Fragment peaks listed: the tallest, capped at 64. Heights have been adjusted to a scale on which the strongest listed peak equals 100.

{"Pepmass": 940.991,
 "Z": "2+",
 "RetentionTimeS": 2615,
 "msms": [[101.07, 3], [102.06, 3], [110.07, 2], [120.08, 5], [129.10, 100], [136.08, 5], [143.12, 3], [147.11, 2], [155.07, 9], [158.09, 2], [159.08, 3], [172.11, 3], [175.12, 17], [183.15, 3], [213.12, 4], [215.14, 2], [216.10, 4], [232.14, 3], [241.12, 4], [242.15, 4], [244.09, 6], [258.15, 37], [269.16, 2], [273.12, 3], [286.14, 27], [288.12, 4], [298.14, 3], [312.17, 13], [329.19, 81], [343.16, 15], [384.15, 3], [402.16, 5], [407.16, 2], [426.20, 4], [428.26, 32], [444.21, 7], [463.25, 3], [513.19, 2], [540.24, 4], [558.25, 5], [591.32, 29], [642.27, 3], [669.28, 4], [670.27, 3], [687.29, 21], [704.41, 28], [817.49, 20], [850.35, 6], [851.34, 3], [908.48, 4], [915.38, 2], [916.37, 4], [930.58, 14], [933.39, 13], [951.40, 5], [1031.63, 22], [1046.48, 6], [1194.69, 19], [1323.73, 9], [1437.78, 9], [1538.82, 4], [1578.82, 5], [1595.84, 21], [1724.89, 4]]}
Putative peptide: (+57.02)-VEGTNEYTLLLYVPGR
Match probability: 85%
Other possibilities: nothing close
Formula: C85H133N21O27 | Calculated mass: 1879.9680 Da | Intensity explained: 88% | Backbone bonds with an ion: 15 of 15 | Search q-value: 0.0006 | Protein: Chaperone protein HtpG (htpG, A0AA91D8T4) | Residues the ladder does not order: none
Ion assignments: 102.06 E immonium; 129.10 a1; 136.08 Y immonium; 158.09 y1-NH3; 159.08 int. GT; 175.12 y1; 215.14 int. TL; 216.10 int. TN; 232.14 y2; 244.09 int. NE; 258.15 a2; 273.12 int. GTN; 286.14 b2; 288.12 int. EGT; 312.17 y3-NH3; 329.19 y3; 343.16 b3; 402.16 int. EGTN; 407.16 int. NEY; 426.20 b4-H2O; 428.26 y4; 444.21 b4; 540.24 b5-H2O; 558.25 b5; 591.32 y5; 670.27 b6-NH3; 687.29 b6; 704.41 y6; 817.49 y7; 850.35 b7; 930.58 y8; 933.39 b8-H2O; 1031.63 y9; 1046.48 b9-H2O; 1194.69 y10; 1323.73 y11; 1437.78 y12; 1538.82 y13; 1578.82 y14-NH3; 1595.84 y14; 1724.89 y15

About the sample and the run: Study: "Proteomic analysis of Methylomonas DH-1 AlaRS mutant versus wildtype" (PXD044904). Sample from Methylomonas sp. Recorded for this sample: strain: DH-1; material: cells; medium: nitrate mineral salts medium with 20% methane. Protease used: trypsin. MS instrument: Q Exactive Plus | fragmentation: HCD.